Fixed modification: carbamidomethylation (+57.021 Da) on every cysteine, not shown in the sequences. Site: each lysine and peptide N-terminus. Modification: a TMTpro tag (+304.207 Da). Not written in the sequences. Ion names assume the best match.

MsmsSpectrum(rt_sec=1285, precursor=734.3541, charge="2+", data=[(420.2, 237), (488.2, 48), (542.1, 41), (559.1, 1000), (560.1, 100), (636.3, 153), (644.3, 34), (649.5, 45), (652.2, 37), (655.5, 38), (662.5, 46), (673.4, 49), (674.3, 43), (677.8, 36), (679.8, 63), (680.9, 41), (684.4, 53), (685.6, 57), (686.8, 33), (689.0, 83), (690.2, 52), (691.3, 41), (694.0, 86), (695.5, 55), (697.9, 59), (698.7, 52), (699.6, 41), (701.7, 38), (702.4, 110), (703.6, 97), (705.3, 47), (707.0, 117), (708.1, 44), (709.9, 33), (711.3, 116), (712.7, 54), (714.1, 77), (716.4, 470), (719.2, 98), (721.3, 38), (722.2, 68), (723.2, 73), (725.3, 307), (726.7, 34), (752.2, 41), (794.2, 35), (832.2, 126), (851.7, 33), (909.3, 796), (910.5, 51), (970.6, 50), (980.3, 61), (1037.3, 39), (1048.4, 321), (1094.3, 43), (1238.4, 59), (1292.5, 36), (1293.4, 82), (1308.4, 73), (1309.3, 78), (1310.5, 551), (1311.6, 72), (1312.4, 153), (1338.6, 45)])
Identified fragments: 488.2 is y5 | 559.1 is y6 | 832.2 is y9 | 1048.4 is y11 | 420.2 is b1 | 636.3 is b3 | 723.2 is b4 | 794.2 is b5 | 909.3 is b6 | 1037.3 is b8 | 1094.3 is b9 | 1293.4 is b11 | 705.3 is b4-H2O | 725.3 is precursor-H2O 2+ | 560.1 is y6 M+1 | 910.5 is b6 M+1
First choice: DSESADAGGAQR
Reliability: almost certain, 99%
Formula: C51[13C]7H95N17[15N]2O25 | Calculated monoisotopic mass: 1466.6922 Da | Precursor error: +1.0 ppm | Protein match: Sorting nexin-9 (SNX9, Q9Y5X1) | Location: 180-191 | Species: Homo sapiens | Neutral mass: 1466.694 Da | Residues the ladder does not order: S2-E3, A10-Q11

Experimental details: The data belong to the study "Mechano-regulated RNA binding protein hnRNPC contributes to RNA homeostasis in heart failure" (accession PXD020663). The sample derives from Homo sapiens. The digest was prepared with trypsin. Peptides were fragmented with CID and the spectra were recorded on Orbitrap Fusion Lumos. Low-resolution MS/MS; allow 0.5 m/z on fragment masses.